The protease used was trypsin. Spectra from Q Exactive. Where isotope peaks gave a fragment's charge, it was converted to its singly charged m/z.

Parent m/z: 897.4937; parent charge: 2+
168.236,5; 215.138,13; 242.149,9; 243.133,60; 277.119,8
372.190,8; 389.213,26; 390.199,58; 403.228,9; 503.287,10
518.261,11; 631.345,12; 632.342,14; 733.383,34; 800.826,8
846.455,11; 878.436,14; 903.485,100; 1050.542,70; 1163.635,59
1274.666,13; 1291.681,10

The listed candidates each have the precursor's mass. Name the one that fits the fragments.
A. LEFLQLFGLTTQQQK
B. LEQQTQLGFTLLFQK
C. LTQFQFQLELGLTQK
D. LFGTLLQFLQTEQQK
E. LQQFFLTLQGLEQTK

The answer is A, LEFLQLFGLTTQQQK. In terms of matched b and y ions, the counts are 12 for A, 1 for B, 1 for C, 1 for D and 1 for E.

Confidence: confident, 99%
Assigned peaks: {"y8": 903.485, "y9": 1050.542, "b2": 243.133, "y10": 1163.635, "b3": 390.199, "y6": 733.383, "int FLQ": 389.213, "y5": 632.342, "y11-NH3": 1274.666, "a2": 215.138, "b5": 631.345, "y7": 846.455, "int EFLQ": 518.261, "y11": 1291.681, "b4": 503.287, "y3": 403.228, "int LQ": 242.149, "int EF": 277.119, "b3-H2O": 372.190}